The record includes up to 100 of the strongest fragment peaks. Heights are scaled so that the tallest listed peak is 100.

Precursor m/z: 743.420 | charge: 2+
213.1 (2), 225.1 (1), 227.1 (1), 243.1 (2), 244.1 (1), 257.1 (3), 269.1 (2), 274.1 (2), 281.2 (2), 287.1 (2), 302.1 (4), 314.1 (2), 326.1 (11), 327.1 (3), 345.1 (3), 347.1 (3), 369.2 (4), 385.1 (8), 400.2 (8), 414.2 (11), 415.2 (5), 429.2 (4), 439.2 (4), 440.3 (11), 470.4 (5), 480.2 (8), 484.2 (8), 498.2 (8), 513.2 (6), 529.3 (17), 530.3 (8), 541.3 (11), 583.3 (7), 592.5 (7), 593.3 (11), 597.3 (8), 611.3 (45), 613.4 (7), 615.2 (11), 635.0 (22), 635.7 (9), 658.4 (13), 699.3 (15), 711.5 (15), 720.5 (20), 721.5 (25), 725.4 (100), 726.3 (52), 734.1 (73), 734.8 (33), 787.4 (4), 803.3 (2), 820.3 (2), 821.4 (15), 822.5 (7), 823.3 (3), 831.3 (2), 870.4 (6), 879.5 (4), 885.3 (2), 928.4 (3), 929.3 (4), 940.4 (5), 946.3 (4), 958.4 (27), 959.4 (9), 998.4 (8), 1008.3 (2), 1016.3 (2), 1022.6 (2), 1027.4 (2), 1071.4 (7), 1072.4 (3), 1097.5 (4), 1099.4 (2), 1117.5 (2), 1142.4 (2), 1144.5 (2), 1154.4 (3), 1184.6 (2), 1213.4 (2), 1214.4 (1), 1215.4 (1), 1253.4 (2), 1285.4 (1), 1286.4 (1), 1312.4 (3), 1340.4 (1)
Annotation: 302.1 [b3+], 369.2 [y3+], 583.3 [y5+], 593.3 [y10++], 658.4 [y11++], 720.5 [y6+], 734.1 [precursor-H2O++], 821.4 [y7+], 822.5 [y7+ iso1], 885.3 [b8-H2O+], 940.4 [y8-H2O+], 958.4 [y8+], 959.4 [y8+ iso1], 1071.4 [y9+], 1072.4 [y9+ iso1]
ID: AVMLLHTHTITSR[Label:13C(6)], 98%
Modified residues: a heavy SILAC label on R13; Calculated monoisotopic mass: 1484.8229 Da; Explained intensity: 26%; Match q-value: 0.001; From protein: Stalled ribosome sensor GCN1 (GCN1, Q92616); Species: Homo sapiens; Observed mass: 1484.825 Da; Order not shown by the fragments: A1-V2, T9-I10, T11-R13

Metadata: The biological source of the sample is Homo sapiens. Experimental condition: strain: 293T; material: cell lysate; extract: streptavidin affinity purification. The sample was digested using trypsin. The measurements were made on LTQ Orbitrap Velos. Fragments were measured at unit resolution, so match them within 0.5 m/z.